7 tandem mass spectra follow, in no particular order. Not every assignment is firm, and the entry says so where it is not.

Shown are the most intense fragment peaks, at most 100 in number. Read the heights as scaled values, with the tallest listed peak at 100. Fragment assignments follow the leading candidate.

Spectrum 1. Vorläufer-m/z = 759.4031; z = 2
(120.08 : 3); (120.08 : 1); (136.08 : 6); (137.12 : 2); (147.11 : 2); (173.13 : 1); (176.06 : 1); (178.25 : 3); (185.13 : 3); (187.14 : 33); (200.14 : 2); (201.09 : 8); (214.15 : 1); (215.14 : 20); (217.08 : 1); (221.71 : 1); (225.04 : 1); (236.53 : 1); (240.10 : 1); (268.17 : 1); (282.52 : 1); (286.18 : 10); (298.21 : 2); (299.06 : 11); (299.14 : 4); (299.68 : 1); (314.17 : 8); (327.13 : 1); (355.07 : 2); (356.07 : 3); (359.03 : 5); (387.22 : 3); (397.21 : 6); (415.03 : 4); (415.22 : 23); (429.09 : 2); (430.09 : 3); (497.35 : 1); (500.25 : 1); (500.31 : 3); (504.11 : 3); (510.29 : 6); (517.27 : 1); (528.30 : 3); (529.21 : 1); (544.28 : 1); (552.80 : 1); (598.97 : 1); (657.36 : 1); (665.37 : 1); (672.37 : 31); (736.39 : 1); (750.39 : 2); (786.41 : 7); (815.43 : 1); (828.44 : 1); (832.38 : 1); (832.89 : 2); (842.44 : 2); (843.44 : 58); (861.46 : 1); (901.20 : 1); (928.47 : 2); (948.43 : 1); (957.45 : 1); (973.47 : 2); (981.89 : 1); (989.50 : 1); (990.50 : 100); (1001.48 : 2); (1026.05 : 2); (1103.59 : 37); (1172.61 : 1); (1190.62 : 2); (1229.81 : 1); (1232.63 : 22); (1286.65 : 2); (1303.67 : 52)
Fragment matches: 120.08 is Imm-F, 136.08 is Imm-Y, 185.13 is y1, 187.14 is a2, 201.09 is internal AE, 215.14 is b2, 268.17 is b3-H2O, 286.18 is b3, 298.21 is y2, 314.17 is internal IAE, 387.22 is a4, 397.21 is b4-H2O, 415.22 is b4, 500.31 is a5, 510.29 is b5-H2O, 528.30 is b5, 657.36 is b6-H2O, 672.37 is y5, 786.41 is y6, 843.44 is y7, 973.47 is y8-NH3, 990.50 is y8, 1103.59 is y9, 1232.63 is y10, 1286.65 is y11-NH3, 1303.67 is y11
Peptide: TIAEIFGNPNYLR(+10.01)
Probability: 99%
Error: +0.2 ppm | Measured neutral mass: 1516.792 Da

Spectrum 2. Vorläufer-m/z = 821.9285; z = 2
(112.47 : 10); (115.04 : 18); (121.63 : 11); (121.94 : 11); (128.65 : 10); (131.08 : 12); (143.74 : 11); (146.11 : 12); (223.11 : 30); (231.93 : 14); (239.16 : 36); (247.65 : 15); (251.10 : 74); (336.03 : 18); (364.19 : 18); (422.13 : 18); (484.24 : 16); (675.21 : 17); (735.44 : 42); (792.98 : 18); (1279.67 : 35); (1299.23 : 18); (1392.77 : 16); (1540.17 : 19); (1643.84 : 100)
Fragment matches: 223.11 is a2, 251.10 is b2, 364.19 is b3, 735.44 is y6, 1279.67 is y11, 1392.77 is y12
Peptide: SYLNMDAIMEAIK(+8.01)K(+8.01)
Probability: 60%
Close rivals: anything else [40%]
Measured neutral mass: 1641.842 Da

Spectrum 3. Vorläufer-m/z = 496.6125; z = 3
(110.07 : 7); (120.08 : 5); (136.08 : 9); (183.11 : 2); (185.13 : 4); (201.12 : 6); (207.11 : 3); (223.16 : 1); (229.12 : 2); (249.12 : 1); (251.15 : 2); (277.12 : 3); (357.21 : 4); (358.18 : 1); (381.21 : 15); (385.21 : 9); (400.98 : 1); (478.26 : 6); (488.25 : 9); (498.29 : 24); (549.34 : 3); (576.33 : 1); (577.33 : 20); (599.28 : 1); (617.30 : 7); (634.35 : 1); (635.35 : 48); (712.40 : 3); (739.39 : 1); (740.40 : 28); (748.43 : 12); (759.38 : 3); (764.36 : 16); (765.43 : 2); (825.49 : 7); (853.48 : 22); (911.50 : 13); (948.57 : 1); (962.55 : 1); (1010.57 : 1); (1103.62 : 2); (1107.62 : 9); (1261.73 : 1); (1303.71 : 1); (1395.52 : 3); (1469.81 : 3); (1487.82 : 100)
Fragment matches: 110.07 is Imm-H, 136.08 is Imm-Y, 185.13 is y1, 223.16 is internal IH-CO, 251.15 is internal IH, 381.21 is b3, 385.21 is y3, 478.26 is b4, 498.29 is y4, 549.34 is a5, 577.33 is b5, 635.35 is y5, 712.40 is a6, 740.40 is b6, 748.43 is y6, 825.49 is a7, 853.48 is b7, 911.50 is y7, 1010.57 is y8, 1103.62 is b9, 1107.62 is y9, 1303.71 is b11, 1487.82 is precursor
Peptide: R(+10.01)VDPVYIHLAER(+10.01)
Probability: 99%
Error: -0.2 ppm | Measured neutral mass: 1486.816 Da

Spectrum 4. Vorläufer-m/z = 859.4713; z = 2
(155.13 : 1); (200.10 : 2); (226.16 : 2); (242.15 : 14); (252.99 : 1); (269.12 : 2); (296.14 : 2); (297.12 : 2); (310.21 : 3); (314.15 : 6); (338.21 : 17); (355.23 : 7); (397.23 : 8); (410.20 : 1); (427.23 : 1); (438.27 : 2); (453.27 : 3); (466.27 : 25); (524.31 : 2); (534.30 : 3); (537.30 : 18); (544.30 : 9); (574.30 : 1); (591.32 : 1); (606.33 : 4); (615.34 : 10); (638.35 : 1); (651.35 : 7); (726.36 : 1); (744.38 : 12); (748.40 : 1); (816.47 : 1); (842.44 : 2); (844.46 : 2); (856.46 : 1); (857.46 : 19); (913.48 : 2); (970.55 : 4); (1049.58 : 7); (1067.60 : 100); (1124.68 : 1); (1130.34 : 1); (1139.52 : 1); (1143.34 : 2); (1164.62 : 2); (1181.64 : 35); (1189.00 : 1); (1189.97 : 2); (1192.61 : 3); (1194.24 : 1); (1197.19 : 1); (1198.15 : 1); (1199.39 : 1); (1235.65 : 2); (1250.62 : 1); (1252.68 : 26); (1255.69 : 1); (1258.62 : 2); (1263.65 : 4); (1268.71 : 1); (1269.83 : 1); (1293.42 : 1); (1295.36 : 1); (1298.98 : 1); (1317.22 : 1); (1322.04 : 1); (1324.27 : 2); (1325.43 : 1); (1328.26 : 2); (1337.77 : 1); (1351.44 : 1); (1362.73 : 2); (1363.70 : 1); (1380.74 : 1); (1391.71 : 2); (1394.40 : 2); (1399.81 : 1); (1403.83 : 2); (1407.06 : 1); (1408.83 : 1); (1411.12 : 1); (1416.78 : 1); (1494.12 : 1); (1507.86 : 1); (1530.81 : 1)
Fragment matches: 155.13 is y1, 226.16 is y2, 615.34 is y5, 726.36 is y6-H2O, 744.38 is y6, 844.46 is b7-NH3, 857.46 is y7, 1250.62 is b10, 1363.70 is b11
Peptide: VPMHK(+8.01)LFLEM(+15.99)LEAK(+8.01)
Probability: 70%
Close rivals: VPMHK(+8.01)FLLEM(+15.99)LEAK(+8.01) [10%]; anything else [20%]
These differ by one swap of neighbours.
Measured neutral mass: 1716.928 Da

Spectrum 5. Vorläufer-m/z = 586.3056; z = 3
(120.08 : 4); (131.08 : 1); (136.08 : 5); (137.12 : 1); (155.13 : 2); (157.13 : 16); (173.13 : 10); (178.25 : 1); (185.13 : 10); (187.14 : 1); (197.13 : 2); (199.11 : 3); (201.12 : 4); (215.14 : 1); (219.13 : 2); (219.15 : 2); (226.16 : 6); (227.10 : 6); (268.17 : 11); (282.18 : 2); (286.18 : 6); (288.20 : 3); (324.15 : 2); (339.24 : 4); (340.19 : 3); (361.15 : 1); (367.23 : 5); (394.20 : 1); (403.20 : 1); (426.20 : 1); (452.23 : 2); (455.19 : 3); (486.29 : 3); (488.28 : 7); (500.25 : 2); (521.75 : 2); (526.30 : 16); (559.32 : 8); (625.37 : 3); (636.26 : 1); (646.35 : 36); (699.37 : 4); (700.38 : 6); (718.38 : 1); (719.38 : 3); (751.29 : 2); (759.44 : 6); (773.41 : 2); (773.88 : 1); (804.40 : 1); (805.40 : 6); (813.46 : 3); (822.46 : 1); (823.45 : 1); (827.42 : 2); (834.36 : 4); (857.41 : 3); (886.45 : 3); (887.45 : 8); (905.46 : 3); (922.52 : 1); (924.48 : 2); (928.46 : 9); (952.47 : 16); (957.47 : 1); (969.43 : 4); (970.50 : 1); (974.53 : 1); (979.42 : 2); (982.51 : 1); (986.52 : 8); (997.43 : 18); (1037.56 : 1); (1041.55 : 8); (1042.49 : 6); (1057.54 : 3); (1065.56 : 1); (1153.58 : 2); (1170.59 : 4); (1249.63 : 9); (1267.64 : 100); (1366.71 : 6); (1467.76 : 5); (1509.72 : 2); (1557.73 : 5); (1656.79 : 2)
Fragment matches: 185.13 is y1, 282.18 is y2, 394.20 is b9-H2O++, 403.20 is b9++, 700.38 is b8-H2O, 718.38 is b8, 759.44 is y7-CH4SO, 805.40 is b9, 823.45 is y7, 952.47 is y8, 1153.58 is y11
Peptide: K(+8.01)ELAPGGGSEPSM(+15.99)LPPR(+10.01)
Probability: 45%
Close rivals: anything else [55%]
Measured neutral mass: 1755.895 Da

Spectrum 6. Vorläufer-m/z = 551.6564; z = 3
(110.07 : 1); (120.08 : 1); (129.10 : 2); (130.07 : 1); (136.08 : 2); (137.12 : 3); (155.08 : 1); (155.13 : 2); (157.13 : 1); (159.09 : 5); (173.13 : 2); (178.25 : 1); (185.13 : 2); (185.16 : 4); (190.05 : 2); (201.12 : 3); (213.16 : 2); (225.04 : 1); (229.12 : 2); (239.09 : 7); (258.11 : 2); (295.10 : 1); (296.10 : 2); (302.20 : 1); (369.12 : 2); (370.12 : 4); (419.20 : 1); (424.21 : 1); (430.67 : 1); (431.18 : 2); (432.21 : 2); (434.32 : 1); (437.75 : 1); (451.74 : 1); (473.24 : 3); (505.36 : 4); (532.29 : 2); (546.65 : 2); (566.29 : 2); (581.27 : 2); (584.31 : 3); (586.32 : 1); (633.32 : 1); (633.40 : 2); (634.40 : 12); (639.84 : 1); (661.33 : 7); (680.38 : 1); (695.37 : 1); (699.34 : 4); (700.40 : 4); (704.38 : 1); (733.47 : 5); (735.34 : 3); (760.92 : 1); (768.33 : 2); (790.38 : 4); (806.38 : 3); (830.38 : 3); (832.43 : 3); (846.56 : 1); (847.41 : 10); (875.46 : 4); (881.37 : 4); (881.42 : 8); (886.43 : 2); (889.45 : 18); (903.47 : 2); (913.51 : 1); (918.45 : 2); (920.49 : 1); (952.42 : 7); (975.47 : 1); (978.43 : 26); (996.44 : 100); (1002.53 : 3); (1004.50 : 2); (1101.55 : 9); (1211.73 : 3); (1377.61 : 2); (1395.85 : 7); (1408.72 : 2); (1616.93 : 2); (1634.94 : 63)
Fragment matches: 185.13 is y1, 258.11 is b2, 434.32 is y3, 451.74 is b8-H2O++, 505.36 is y4, 566.29 is b10-NH3++, 634.40 is y5, 733.47 is y6, 790.38 is b7-NH3, 846.56 is y7, 903.47 is b8-NH3, 920.49 is b8, 1002.53 is b9-NH3, 1211.73 is y10, 1395.85 is y12
Peptide: QEALK(+8.01)NDLVEALK(+8.01)R(+10.01)
Probability: 90%
Error: +0.4 ppm | Measured neutral mass: 1651.947 Da

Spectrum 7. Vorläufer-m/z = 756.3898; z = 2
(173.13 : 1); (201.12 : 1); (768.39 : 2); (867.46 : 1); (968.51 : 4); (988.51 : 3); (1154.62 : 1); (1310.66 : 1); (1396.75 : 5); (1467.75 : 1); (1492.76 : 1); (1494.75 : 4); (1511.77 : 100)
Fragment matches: 1310.66 is b11-NH3, 1511.77 is precursor
Peptide: R(+10.01)DEK(+8.01)SHPFTNPR(+10.01)
Probability: 55%
Close rivals: anything else [45%]
Measured neutral mass: 1510.765 Da

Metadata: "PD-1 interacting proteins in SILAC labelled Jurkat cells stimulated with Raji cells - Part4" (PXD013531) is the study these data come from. Sampled organism(s): Homo sapiens. Conditions of this sample: strain: Jurkat T cells with heavy-labelled Raji B cells; material: PD-1-OST affinity-purified complexes from cell lysate; extract: Strep-Tactin affinity purification. The digesting enzyme was trypsin. The experiment used Orbitrap Fusion Lumos as its mass spectrometer. Note that fragments of known charge are reported as if singly charged.